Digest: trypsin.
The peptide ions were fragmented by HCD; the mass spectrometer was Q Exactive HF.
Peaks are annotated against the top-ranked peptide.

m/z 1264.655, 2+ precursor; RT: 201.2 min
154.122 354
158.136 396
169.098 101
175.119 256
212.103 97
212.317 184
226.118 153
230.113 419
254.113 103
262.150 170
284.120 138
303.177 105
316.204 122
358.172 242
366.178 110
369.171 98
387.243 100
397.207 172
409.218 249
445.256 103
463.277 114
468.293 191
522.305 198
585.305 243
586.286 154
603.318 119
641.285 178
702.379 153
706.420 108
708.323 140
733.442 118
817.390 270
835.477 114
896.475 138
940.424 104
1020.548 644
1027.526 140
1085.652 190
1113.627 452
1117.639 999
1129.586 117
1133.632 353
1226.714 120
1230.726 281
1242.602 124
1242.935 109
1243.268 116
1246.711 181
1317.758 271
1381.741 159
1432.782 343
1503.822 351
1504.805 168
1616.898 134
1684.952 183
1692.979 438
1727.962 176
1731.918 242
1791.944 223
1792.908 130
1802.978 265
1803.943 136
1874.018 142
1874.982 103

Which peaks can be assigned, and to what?
175.12 y1; 262.15 y2; 409.22 y3; 522.31 y4; 706.42 y6; 835.48 y7; 1020.55 y9; 1133.63 y10; 1246.71 y11; 1317.76 y12; 1432.78 y13; 1503.82 y14; 1616.90 y15; 1731.92 y16; 1802.98 y17; 1874.02 y18; 369.17 b4; 254.11 b3-H2O; 708.32 b9-H2O; 212.10 internal GTA-H2O; 226.12 internal PAG; 230.11 internal GTA

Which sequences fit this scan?
[Acetyl]-ASAPAGGTAADLADALLGQEALLFSR
Match probability: 99%
Runners-up: none found

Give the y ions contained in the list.
y1, y2, y3, y4, y6, y7, y9, y10, y11, y12, y13, y14, y15, y16, y17 and y18.

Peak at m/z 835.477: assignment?
m/z 835.477: y7, the last 7 residues (EALLFSR), charge 1+.